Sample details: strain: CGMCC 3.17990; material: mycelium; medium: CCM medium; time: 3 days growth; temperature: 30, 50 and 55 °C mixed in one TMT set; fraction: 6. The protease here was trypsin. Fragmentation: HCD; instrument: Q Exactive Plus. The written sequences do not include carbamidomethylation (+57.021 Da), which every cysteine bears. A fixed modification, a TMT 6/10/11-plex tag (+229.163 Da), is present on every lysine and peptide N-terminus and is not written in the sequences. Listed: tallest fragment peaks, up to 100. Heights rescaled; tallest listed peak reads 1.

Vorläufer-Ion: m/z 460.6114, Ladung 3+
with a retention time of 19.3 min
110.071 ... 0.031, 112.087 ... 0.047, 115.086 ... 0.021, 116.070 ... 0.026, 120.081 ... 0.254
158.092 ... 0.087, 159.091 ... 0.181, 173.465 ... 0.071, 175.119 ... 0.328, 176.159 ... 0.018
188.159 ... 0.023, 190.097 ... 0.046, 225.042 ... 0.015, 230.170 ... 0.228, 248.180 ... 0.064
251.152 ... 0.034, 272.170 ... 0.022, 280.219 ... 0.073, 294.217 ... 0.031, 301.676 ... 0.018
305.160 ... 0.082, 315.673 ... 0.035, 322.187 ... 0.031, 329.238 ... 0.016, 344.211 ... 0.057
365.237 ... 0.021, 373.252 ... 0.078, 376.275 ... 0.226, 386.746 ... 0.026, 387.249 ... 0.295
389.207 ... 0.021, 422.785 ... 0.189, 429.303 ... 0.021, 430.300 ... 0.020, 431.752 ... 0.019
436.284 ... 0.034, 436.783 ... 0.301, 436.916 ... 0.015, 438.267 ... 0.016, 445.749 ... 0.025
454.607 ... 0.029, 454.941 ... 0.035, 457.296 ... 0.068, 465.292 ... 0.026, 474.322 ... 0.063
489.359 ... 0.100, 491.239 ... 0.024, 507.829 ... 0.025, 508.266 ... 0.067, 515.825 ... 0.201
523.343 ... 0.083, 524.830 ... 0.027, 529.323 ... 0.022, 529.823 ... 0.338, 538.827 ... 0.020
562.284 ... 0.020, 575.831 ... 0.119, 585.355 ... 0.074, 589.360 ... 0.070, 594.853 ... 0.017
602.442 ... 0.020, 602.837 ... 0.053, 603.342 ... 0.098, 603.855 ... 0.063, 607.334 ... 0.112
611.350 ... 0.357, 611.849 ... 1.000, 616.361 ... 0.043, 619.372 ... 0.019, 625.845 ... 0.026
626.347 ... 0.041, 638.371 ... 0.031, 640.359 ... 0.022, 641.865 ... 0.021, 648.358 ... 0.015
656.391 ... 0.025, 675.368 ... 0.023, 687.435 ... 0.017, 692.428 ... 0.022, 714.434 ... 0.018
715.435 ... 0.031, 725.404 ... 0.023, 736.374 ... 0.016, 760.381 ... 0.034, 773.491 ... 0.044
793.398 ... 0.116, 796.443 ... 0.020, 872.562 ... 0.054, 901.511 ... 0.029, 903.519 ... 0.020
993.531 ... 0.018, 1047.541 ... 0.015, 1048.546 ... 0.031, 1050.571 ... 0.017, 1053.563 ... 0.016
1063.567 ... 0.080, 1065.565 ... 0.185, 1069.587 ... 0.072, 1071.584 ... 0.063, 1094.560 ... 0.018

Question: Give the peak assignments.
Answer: y1 +R at 175.119, y2 +F at 322.187, y3 +W at 508.266, y4 +V at 607.334, y5 +E at 736.374, y6 +G at 793.398, b1++ +K at 294.217, b3 +GE at 773.491, b3++ at 387.249, b4 +V at 872.562, b4++ at 436.783, b5++ +W at 529.823, y1-NH3 at 158.092, y2-NH3 at 305.160, y3-NH3 at 491.239, parent-H2O+++ at 454.607, immonium R-NH3 at 112.087, immonium F at 120.081, immonium W at 159.091, cleaved tag at 230.170, parent-H2O+++ isotope at 454.941

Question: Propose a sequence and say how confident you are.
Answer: {"KGEVWFR": 0.99}

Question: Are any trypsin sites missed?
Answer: Total missed: 1 (after K1).